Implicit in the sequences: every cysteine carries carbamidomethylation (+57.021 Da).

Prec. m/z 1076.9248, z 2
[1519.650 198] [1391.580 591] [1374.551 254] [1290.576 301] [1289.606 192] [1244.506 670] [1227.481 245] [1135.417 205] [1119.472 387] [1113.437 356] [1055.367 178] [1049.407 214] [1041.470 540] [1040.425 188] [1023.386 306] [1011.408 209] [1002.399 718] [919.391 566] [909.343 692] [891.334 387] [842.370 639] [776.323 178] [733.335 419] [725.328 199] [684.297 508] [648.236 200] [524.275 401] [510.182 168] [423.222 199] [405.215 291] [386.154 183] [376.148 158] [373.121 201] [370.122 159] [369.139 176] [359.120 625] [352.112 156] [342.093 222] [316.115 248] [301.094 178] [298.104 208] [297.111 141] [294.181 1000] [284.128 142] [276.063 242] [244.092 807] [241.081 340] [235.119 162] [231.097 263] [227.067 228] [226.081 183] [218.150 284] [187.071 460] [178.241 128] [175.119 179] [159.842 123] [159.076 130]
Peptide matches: {"DQDCDKFNQCGTCTEFK": 0.99}
Molecular formula: C86H129N25O34S3
Theoretical neutral mass: 2151.8296 Da
Mass error: +2.5 ppm
Intensity explained: 57%
Bond coverage: 12 of 16
From protein: Cathepsin Z (Ctsz, Q9WUU7)
Fragment annotation: 294.181 = y2, 423.222 = y3, 524.275 = y4, 684.297 = y5, 842.370 = y7, 1002.399 = y8, 1244.506 = y10, 1391.580 = y11, 1519.650 = y12, 244.092 = b2, 359.120 = b3, 909.343 = b7, 1023.386 = b8, 405.215 = y3-H2O, 1113.437 = y9-NH3, 1227.481 = y10-NH3, 1374.551 = y11-NH3, 226.081 = b2-H2O, 227.067 = b2-NH3, 342.093 = b3-NH3, 891.334 = b7-H2O, 159.076 = int GT, 231.097 = int TE, 276.063 = int DC

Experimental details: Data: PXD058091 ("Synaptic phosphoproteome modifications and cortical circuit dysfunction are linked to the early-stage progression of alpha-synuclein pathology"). Sample species: Mus musculus. Conditions of this sample: strain: C57; material: sensorimotor cortex homogenate; treatment: alpha-synuclein preformed fibrils; time: 3 months post-injection; extract: phosphopeptide enrichment (PolyMAC). The proteins had been digested by trypsin. Instrument = Orbitrap Fusion Lumos; fragmentation = HCD.